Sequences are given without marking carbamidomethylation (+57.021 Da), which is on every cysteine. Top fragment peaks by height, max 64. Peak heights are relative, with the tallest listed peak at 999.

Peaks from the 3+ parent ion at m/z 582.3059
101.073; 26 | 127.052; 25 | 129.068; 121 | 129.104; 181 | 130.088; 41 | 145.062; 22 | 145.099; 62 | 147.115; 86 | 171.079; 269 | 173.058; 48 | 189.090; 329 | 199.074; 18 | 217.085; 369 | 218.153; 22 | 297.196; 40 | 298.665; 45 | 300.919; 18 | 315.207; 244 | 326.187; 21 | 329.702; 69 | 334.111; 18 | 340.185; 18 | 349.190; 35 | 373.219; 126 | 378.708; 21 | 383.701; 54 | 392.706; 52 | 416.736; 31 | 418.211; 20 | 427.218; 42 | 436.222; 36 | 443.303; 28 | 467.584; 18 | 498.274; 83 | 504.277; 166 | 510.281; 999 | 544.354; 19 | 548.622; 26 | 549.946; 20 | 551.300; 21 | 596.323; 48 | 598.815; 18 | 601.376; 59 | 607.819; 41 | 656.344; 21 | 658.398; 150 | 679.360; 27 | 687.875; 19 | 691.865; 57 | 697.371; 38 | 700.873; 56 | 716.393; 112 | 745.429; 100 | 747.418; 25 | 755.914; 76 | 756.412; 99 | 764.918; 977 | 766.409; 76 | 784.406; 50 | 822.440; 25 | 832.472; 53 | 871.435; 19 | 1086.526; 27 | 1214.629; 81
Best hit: TDPGIRGDTSSGGTKPAK - firm
Modifications: none
Formula: C71H121N23O28
Precursor mass error: +11.9 ppm
Share of listed intensity explained: 74%
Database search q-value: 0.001
Protein: Elongation factor P (efp, A0A2R8A278)
Taxon: Carnobacterium divergens
Measured neutral mass: 1743.896 Da
Peptide ends: one end was not made by the enzyme
Order not fixed by the main ion series: I5-G7, D8-T9
Fragment annotation:
- 127.052: internal-SG-H2O
- 129.104: y1-H2O
- 130.088: y1-NH3
- 145.062: internal-SG
- 147.115: y1
- 173.058: internal-GD
- 189.090: a2
- 199.074: b2-H2O
- 217.085: b2
- 218.153: y2
- 297.196: y3-H2O
- 315.207: y3
- 329.702: y7++
- 340.185: b7-H2O++
- 349.190: b7++
- 373.219: y8++
- 416.736: y9++
- 443.303: y4
- 510.281: y16+++
- 544.354: y5
- 548.622: y17+++
- 596.323: internal-PGIRGD
- 601.376: y6
- 658.398: y7
- 679.360: b7-H2O
- 687.875: y14++
- 697.371: b7
- 716.393: y15++
- 745.429: y8
- 755.914: y16-H2O++
- 756.412: y16-H2O++ M+1
- 764.918: y16++
- 822.440: y17++
- 832.472: y9

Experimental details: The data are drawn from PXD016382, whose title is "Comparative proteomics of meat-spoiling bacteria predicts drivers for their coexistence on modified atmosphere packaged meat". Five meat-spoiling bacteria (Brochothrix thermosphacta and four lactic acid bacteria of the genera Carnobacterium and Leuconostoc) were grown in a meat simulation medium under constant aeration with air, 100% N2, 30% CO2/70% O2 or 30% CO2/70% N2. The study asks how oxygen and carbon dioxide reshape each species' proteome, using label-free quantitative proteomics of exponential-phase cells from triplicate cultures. Conditions of this sample: material: bacterial cells; medium: meat simulation medium; time: exponential growth phase. The protease used was trypsin. Run on Q Exactive HF-X, fragmented with HCD.